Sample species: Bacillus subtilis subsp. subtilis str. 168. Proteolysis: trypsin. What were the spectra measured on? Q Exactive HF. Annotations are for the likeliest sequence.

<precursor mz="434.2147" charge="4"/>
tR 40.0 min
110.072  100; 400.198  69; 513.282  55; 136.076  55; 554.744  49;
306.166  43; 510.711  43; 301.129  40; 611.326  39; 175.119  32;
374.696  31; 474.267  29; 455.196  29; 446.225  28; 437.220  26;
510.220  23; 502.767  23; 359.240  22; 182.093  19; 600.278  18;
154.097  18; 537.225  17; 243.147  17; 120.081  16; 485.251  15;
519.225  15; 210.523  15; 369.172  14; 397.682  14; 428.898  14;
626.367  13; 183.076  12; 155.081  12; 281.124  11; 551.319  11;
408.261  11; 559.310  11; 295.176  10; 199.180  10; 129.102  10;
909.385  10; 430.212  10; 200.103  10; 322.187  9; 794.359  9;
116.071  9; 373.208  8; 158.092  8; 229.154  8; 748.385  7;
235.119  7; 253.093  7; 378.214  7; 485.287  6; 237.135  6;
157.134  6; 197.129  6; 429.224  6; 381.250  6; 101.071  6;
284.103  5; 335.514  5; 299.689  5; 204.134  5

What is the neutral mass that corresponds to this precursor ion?
Multiplying (m/z − 1.00728) by 4 gives a neutral mass of 1732.830 Da.

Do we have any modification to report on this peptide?
No, there is none to report.

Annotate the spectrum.
y1 (175.119), y2 (322.187), y3 (485.251), y4 (600.278), y5++ (369.172), y6 (794.359), y6++ (397.682), y7 (909.385), y7++ (455.196), y8++ (519.225), y9++ (554.744), b2 (301.129), b3 (400.198), b4 (513.282), b5 (626.367), y1-NH3 (158.092), y8-H2O++ (510.220), y8-NH3++ (510.711), a4 (485.287), internal AQ (200.103), internal HV (237.135), internal HD (253.093), imm Q (101.071), imm H (110.072), imm F (120.081), imm Y (136.076)

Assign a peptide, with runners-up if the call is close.
YHVIIAQDGHDYFR
P(correct): 0.99